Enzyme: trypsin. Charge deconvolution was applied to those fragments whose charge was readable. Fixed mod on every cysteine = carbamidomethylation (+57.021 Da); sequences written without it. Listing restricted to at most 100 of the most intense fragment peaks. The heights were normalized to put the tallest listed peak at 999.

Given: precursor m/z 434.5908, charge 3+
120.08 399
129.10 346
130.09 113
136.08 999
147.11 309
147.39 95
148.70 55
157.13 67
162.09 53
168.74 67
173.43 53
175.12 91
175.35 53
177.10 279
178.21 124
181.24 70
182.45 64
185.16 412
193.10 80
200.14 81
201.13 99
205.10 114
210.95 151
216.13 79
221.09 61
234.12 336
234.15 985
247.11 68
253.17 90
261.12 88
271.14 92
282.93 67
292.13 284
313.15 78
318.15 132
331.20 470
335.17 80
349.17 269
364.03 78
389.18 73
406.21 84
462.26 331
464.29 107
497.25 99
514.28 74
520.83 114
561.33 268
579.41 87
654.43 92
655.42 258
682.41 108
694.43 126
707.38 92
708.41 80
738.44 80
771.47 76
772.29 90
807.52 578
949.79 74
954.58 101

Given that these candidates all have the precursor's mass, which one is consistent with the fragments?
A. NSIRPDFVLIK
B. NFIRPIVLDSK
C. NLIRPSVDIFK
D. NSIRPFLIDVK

NFIRPIVLDSK, choice B. How many b and y ions match? 1 for A, 8 for B, 2 for C and 1 for D.

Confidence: 0.99
Peak annotations:
m/z 147.11: y1+
m/z 234.15: y2+
m/z 349.17: y3+
m/z 462.26: y4+
m/z 561.33: y5+
m/z 771.47: y7+
m/z 464.29: y8++
m/z 520.83: y9++
m/z 129.10: y1-H2O+
m/z 130.09: y1-NH3+
m/z 216.13: y2-H2O+
m/z 514.28: b4-NH3+
m/z 234.12: a2+
m/z 120.08: imm. F